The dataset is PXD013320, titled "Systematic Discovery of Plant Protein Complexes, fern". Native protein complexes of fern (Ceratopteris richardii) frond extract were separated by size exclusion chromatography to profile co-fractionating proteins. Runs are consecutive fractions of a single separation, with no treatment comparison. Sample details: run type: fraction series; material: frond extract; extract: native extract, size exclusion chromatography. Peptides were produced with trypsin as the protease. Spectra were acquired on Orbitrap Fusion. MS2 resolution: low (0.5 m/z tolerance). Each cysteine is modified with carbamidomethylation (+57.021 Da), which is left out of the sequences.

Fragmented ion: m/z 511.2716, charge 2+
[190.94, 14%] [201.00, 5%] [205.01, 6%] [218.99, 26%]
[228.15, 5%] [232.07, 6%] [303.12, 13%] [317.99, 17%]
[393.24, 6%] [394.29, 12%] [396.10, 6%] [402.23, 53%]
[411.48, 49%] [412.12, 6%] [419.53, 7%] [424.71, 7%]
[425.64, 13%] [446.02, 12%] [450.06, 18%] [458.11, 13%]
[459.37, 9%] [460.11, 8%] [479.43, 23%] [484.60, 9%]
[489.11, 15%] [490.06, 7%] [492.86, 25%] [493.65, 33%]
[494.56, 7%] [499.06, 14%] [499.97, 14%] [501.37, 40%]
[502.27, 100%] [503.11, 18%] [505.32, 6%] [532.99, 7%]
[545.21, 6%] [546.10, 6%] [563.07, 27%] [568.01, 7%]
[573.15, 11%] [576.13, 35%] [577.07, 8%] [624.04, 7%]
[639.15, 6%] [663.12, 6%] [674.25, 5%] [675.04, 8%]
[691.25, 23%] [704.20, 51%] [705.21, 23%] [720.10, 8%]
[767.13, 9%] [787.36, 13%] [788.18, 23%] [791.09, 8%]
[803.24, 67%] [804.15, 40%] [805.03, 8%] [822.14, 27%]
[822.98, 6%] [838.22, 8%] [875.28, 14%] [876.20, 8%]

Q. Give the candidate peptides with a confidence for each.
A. SMVQSTLQK
Certainty: 95%
Other possibilities: -

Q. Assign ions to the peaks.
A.
- 502.27: p-H2O++
- 803.24: y7
- 402.23: y7++
- 704.20: y6
- 804.15: y7 13C
- 576.13: y5
- 218.99: b2
- 705.21: y6 13C
- 317.99: b3
- 489.11: y4
- 875.28: b8
- 190.94: a2
- 446.02: b4
- 577.07: y5 13C
- 876.20: b8 13C
- 532.99: b5
- 490.06: y4 13C
- 201.00: b2-H2O

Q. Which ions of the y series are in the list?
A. y4, y5, y6 and y7.

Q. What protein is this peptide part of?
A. Uncharacterized protein (KP509_17G069300, A0A8T2SV36), residues 69 to 77.

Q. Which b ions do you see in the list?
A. b2, b3, b4, b5 and b8.